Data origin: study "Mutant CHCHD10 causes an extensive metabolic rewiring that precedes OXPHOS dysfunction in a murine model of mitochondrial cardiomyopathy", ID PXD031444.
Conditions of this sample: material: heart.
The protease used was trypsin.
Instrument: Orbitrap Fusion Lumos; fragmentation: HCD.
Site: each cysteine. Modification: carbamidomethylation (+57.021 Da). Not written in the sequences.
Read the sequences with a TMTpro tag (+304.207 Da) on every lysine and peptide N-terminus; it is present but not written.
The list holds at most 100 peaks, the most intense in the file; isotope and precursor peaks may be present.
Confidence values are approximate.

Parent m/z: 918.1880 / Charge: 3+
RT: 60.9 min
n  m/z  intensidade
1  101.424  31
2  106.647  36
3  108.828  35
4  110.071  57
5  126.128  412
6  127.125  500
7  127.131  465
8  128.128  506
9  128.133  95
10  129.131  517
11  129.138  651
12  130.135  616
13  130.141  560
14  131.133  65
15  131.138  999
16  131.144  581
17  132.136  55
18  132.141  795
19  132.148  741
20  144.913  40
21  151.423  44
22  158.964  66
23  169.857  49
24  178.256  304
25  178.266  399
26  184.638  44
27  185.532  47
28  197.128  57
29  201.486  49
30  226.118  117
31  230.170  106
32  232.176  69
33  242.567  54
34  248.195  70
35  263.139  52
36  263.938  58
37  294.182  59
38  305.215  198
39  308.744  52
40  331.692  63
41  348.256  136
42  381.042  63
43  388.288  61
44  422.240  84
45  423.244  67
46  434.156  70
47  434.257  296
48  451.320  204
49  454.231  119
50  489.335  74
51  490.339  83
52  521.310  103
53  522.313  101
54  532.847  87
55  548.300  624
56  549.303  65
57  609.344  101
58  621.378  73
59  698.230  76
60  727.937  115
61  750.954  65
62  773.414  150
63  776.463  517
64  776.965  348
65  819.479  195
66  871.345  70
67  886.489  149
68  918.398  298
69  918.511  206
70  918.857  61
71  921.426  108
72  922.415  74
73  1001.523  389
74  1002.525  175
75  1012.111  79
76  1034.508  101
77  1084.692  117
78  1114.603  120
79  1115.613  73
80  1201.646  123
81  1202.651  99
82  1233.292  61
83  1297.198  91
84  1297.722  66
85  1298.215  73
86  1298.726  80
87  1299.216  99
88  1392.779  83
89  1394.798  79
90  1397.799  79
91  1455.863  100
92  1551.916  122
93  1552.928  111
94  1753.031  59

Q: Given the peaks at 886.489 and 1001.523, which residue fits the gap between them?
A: The residue mass of aspartate (D) is 115.027, which matches the gap of 115.034.

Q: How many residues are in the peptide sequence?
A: Length: 17 residues.

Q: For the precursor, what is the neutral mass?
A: 2751.542 Da = 3 × (m/z − 1.00728).

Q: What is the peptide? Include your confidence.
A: ENPQLDISPPCLGGSKK (99%)

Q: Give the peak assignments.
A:
tag reporter: 126.13
tag reporter: 127.13
tag reporter: 127.13
tag reporter: 128.13
tag reporter: 128.13
tag reporter: 129.13
tag reporter: 129.14
tag reporter: 130.14
tag reporter: 130.14
tag reporter: 131.13
tag reporter: 131.14
tag reporter: 131.14
tag reporter: 132.14
tag reporter: 132.14
tag reporter: 132.15
tag ion: 305.22
b1: 434.26
y1: 451.32
internal-PQLD: 454.23
b2: 548.30
b2 isotope: 549.30
y8++: 727.94
b4: 773.41
y9++: 776.46
y9++ isotope: 776.97
b5: 886.49
b6: 1001.52
b6 isotope: 1002.53
y5: 1084.69
b7: 1114.60
b7 isotope: 1115.61
b8: 1201.65
b8 isotope: 1202.65
y9: 1551.92
y9 isotope: 1552.93

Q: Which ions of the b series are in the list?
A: b1, b2, b4, b5, b6, b7 and b8.

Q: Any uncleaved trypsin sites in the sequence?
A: The count is 1, after K16.

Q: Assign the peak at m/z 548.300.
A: Ion b2 is the peak at m/z 548.300: the first 2 residues (EN), charge 1+.